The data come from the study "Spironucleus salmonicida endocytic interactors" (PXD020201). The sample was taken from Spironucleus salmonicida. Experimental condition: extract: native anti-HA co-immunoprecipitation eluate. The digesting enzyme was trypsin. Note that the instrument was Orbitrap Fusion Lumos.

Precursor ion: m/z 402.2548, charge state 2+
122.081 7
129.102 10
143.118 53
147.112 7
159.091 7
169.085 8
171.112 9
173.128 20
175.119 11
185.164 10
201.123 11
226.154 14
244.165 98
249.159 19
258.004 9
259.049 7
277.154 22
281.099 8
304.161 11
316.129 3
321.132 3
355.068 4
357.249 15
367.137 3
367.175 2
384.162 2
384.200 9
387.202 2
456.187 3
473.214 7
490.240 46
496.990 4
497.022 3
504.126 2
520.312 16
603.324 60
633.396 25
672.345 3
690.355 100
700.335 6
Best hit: GIIYIPK
Reliability: very high
Molecular formula: C40H66N8O9; Calculated mass: 802.4953 Da; Cleavages seen: 5 of 6; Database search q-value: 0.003; Protein match: Heat shock protein 90 (SS50377_11929, V6LTH4); Protein's organism: Spironucleus salmonicida; Order not fixed by the main ion series: G1-I2
Matched peaks: 129.102 = y1-18, 143.118 = a2, 147.112 = y1, 171.112 = b2, 226.154 = y2-18, 244.165 = y2, 357.249 = y3, 520.312 = y4, 633.396 = y5